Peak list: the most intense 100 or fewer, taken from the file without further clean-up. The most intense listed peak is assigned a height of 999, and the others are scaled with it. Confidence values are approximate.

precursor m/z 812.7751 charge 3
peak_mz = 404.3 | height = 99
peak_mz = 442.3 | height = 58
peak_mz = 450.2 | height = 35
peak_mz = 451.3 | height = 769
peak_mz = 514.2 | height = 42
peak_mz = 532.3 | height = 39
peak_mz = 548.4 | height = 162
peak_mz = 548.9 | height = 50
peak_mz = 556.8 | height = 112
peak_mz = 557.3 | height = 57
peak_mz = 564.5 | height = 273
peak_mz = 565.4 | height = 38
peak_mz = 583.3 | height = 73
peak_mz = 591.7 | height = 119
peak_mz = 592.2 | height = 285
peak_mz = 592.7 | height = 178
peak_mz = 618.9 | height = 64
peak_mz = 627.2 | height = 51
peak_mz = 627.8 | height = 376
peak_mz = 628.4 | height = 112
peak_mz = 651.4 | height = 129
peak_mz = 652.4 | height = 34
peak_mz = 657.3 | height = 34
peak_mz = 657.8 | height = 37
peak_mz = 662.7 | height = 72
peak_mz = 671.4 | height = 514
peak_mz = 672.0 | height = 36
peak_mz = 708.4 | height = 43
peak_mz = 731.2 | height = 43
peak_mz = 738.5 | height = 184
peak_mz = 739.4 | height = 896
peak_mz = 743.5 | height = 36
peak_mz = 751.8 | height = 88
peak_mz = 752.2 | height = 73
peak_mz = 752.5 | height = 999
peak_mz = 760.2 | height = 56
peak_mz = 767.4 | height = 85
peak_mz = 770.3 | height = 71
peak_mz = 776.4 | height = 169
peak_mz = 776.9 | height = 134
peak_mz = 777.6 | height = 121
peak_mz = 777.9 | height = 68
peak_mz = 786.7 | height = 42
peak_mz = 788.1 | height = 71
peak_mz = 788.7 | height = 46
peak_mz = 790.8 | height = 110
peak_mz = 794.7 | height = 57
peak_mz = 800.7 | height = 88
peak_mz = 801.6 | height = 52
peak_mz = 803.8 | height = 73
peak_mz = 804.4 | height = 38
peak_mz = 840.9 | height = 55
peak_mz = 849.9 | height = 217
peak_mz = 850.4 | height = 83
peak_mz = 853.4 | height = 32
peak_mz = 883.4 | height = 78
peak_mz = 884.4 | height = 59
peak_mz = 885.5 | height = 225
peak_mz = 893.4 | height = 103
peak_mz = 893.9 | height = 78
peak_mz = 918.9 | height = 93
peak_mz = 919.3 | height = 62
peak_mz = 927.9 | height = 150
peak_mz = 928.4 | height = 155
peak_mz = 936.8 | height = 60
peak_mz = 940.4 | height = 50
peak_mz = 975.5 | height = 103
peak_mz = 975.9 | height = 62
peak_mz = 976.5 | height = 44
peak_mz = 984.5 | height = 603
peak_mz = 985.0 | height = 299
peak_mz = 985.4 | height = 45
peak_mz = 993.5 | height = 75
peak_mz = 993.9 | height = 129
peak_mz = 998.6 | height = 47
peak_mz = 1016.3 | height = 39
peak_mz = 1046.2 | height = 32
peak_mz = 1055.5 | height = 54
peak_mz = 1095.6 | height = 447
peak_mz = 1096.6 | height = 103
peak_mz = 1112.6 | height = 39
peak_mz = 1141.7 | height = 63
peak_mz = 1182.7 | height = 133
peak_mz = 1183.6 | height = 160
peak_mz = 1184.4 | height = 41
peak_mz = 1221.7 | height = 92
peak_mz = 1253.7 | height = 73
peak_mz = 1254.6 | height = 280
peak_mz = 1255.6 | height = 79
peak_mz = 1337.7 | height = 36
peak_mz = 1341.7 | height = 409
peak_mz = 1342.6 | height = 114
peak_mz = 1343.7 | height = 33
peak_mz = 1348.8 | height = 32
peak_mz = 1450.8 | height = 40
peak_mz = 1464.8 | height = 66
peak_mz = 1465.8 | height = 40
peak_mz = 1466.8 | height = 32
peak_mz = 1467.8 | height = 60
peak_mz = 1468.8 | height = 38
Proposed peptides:
1. [TMTpro]-SFC[Carbamidomethyl]ALGDGAASPIFSSLK[TMTpro]	very high
PTMs: a TMTpro tag on the N-terminus, carbamidomethylation on C3 and a TMTpro tag on K18
Mass error: +0.8 ppm
Matched intensity: 51%
Bonds covered: 13 of 17
Measured neutral mass: 2435.303 Da
Marked peaks: y(1) 451.3 | y(7)++ 548.4 | b(8)++ 556.8 | y(2) 564.5 | y(2) 13C 565.4 | b(9)++ 592.7 | b(10)++ or y(9)++ 627.8 | y(3) 651.4 | y(3) 13C 652.4 | a(3) or b(11)++ 671.4 | y(4) 738.5 | b(13)-H2O++ 767.4 | b(4) 770.3 | b(13)++ 776.4 | b(14)++ 849.9 | b(5) 883.4 | y(5) 885.5 | b(15)++ 893.4 | b(16)-H2O++ 927.9 | b(17)-H2O++ 984.5 | b(17)++ 993.9 | y(6) 998.6 | b(7) 1055.5 | y(7) 1095.6 | y(7) 13C 1096.6 | b(8) 1112.6 | y(8) 1182.7 | b(9) 1183.6 | y(9) 1253.7 | b(10) 1254.6 | b(10) 13C 1255.6 | b(11) 1341.7 | b(11) 13C 1342.6

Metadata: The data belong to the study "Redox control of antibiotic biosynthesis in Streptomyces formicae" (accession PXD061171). Source species: Streptomyces formicae. Sample details: material: whole-cell biomass; medium: SFM agar; time: 5 days growth. The peptides result from digestion with trypsin. Data were collected with CID fragmentation on Orbitrap Eclipse. Low-resolution MS/MS; allow 0.5 m/z on fragment masses.